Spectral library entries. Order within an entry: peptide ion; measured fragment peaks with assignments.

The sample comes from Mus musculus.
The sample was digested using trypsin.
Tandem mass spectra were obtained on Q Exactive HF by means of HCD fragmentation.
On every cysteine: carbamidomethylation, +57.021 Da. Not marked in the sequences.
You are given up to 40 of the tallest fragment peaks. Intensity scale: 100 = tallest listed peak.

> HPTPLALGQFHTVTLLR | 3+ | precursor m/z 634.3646
120.081(29) "immonium F"
129.102(15)
130.086(10)
131.070(12)
136.075(36)
147.101(32)
147.113(8)
159.091(30)
171.112(23) "LG internal"
175.118(26) "y1"
183.149(14) "PL-CO internal"
199.107(13) "PT internal"
199.180(16) "LL-CO internal"
211.143(10) "PL internal"
215.039(27)
215.139(12) "TL internal"
227.175(8) "LL internal"
235.118(100) "b2"
240.133(9)
243.133(18)
274.129(22)
282.180(22) "PLA internal"
294.180(11)
420.258(10) "y7^2"
502.335(11) "y4"
522.644(9) "y14^3"
601.406(13) "y5"
628.696(15)
642.875(9) "y11^2"
672.404(34)
678.391(20) "y12^2"
702.449(31) "y6"
783.461(29) "y14^2"
800.459(13)
839.508(22) "y7"
842.435(8)
986.575(12) "y8"
1042.483(12)
1171.657(18) "y10"
1284.731(9) "y11"
Match confidence: near certain